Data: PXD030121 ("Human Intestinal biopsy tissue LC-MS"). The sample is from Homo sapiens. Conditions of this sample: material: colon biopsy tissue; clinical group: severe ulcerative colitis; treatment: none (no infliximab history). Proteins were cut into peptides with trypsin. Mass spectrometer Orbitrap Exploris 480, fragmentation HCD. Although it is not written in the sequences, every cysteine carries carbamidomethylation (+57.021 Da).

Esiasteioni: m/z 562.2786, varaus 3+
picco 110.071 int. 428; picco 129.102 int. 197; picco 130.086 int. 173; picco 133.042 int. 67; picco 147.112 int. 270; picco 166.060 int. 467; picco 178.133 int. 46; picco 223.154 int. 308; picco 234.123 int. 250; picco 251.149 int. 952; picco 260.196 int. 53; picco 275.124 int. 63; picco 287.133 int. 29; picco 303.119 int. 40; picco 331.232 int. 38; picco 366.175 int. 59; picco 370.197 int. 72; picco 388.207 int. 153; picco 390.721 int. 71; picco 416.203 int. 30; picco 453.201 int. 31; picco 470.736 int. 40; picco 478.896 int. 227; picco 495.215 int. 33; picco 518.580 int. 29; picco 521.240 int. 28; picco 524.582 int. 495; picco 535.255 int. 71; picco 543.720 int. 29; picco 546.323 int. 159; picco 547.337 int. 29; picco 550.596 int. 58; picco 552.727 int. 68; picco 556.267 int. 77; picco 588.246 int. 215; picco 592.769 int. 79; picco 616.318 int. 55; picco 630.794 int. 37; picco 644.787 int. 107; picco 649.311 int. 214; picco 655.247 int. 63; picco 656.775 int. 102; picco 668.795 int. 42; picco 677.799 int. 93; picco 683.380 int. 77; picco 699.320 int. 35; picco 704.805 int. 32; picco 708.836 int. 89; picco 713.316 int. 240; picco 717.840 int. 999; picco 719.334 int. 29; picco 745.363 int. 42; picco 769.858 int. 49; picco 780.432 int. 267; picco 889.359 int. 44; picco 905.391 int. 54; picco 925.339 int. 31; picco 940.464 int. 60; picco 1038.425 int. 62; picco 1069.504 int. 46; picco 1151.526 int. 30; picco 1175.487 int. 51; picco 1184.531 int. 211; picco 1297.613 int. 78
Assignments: y1 = 147.112, y2 = 260.196, y3 = 331.232, y5 = 546.323, y6 = 683.380, y7 = 780.432, y7++ = 390.721, y8 = 940.464, y8++ = 470.736, y9 = 1069.504, y9++ = 535.255, y10 = 1184.531, y10++ = 592.769, y11 = 1297.613, y11++ = 649.311, y12++ = 717.840, y12+++ = 478.896, y13+++ = 524.582, b2 = 251.149, b3 = 388.207, b5 = 616.318, b6 = 745.363, b7 = 905.391, b7++ = 453.201, b11++ = 677.799, b12++ = 713.316, b13++ = 769.858, y1-H2O = 129.102, y1-NH3 = 130.086, y12-H2O++ = 708.836, b3-H2O = 370.197, b11-H2O++ = 668.795, b12-NH3++ = 704.805, a2 = 223.154, HH internal = 275.124, SQA internal = 287.133, HLD internal = 366.175, HLDE internal = 495.215, PHSQA internal = 521.240, imm(H) = 110.071, imm(C(cam)) = 133.042
Match: IHHLDECPHSQALK (0.99)
Formula: C72H113N23O22S | Error: -0.7 ppm | Bond coverage: 12 of 13 | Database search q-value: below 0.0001 | Protein: Anterior gradient protein 2 homolog (AGR2, O95994) | Residues: 75-88 | Species: Homo sapiens | Cleavage: one end was not made by the enzyme | Residues whose order the peaks leave open: S10-Q11